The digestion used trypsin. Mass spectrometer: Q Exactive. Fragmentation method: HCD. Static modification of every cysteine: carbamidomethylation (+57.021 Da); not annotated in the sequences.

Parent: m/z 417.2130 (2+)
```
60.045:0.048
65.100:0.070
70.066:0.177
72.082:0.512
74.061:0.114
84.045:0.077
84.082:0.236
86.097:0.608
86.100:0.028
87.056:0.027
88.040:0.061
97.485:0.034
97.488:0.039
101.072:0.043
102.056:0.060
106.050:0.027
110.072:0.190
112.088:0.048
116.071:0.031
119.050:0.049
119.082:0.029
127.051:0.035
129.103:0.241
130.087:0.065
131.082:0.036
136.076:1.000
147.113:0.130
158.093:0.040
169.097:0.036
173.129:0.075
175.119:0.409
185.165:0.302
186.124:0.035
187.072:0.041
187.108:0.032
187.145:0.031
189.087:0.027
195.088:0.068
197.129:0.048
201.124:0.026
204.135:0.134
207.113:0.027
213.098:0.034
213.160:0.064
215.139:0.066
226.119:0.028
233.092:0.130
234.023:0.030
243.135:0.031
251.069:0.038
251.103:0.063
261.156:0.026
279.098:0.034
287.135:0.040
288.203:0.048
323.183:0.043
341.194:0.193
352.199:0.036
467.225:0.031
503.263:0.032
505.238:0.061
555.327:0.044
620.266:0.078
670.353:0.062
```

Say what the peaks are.
| m/z | ion |
|---|---|
| 147.113 | y1+ |
| 204.135 | y2+ |
| 341.194 | y3+ |
| 555.327 | y5+ |
| 670.353 | y6+ |
| 279.098 | b2+ |
| 129.103 | y1-H2O+ |
| 130.087 | y1-NH3+ |
| 186.124 | y2-H2O+ |
| 187.108 | y2-NH3+ |
| 323.183 | y3-H2O+ |
| 251.103 | a2+ |
| 352.199 | int(TIH) |
| 467.225 | int(DTIH) |
| 74.061 | Imm-T |
| 84.082 | Imm-K-NH3 |
| 86.097 | Imm-L/I |
| 88.040 | Imm-D |
| 110.072 | Imm-H |
| 136.076 | Imm-Y |

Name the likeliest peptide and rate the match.
* YDTIHGK (highly likely)

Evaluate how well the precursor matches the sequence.
The calculated m/z equals 417.2112; accordingly, the error equals +4.2 ppm.